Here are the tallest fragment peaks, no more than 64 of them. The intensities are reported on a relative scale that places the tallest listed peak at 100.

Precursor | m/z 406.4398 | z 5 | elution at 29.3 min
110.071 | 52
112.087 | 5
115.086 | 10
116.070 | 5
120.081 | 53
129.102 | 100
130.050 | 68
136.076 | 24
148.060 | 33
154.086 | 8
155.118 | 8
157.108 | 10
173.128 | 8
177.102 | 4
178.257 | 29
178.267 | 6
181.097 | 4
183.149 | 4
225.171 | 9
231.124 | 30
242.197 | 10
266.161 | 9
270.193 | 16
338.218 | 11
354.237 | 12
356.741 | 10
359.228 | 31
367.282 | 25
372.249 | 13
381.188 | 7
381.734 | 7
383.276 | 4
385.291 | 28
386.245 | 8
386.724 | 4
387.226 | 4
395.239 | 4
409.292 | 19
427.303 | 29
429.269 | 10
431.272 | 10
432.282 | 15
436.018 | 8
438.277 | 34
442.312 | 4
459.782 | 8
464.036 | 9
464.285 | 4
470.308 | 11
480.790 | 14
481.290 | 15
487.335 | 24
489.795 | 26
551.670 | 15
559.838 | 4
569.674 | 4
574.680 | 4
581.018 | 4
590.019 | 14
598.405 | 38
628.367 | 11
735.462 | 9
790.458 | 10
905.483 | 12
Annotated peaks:
- y1, 148.060
- b2, 270.193
- b3, 383.276
- b4, 470.308
- b5, 598.405
- b6, 735.462
- b7++, 432.282
- b8++, 489.795
- b15+++, 590.019
- y1-H2O, 130.050
- b6-H2O++, 359.228
- b8-H2O++, 480.790
- a2, 242.197
- a4, 442.312
- int HKD, 381.188
- int SKHK, 481.290
- immonium H, 110.071
- immonium R-NH3, 112.087
- immonium F, 120.081
Ranked matches:
1. RIISKHKDLRTKGFSLE - 99%
Formula: C90H154N28O25; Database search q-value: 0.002; Taxon: Homo sapiens; Order taken from the database: R1-I2, L9-S15

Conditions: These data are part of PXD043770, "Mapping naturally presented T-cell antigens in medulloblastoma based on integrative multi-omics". The sample was prepared from Homo sapiens. Sample details: material: brain tumor tissue; clinical group: medulloblastoma; extract: HLA class II immunoprecipitation (Tü39 and L243). The peptides under study were measured in the absence of a protease digestion step. Instrument: Orbitrap Fusion Lumos (fragmentation by HCD).